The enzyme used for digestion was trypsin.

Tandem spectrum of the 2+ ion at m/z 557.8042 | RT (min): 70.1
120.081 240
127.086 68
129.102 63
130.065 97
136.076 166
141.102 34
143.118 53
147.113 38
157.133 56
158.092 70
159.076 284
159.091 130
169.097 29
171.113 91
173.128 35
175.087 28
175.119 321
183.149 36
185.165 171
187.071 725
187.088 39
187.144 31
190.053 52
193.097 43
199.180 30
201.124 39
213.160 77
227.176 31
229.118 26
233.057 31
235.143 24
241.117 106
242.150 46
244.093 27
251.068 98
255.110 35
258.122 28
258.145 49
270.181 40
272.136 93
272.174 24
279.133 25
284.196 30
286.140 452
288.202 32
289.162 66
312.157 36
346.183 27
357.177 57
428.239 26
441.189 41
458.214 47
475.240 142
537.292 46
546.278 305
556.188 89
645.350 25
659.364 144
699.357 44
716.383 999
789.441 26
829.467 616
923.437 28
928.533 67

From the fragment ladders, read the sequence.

Precursor m/z = 557.8042, charge = 2+, neutral mass = 1113.594 Da.

We read the y series from the C-terminus, starting from water plus a proton (19.018):
y1 175.119: +156.101 = R
y2 289.162: +114.043 = N
y3 475.240: +186.078 = W
y4 546.278: +71.038 = A
y5 659.364: +113.086 = L/I
y6 716.383: +57.019 = G
y7 829.467: +113.084 = L/I
y8 928.533: +99.066 = V
Subtracting the last y ion from MH+: 186.07 = maybe W, or A + D, or E + G; order not shown

Beginning at a proton (1.007), read the b ions from the N-terminus:
b ion 187.071: +186.064 = maybe W, or A + D, or E + G; order not shown
b ion 286.140: +99.069 = V

So far the sequence reads [gap 186.064]VLGLAWNR, with masses in place of the unread parts. I and L are not distinguished.

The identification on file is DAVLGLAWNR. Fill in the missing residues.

186.064 Da is DA, whose residues add up to 186.064.
Peptide mass: 1113.593 Da (calculated).

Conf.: 99%
Peak identities:
y1: 175.12
y2: 289.16
y3: 475.24
y4: 546.28
y5: 659.36
y6: 716.38
y7: 829.47
y8: 928.53
b2: 187.07
b3: 286.14
y1-NH3: 158.09
y2-NH3: 272.14
y3-NH3: 458.21
y6-NH3: 699.36
a2: 159.08
a3: 258.15
internal AV-CO: 143.12
internal AV: 171.11
internal VL-CO: 185.17
internal VL: 213.16
internal GLA: 242.15
internal AW: 258.12
internal VLG: 270.18
internal AVL: 284.20
imm(W): 159.09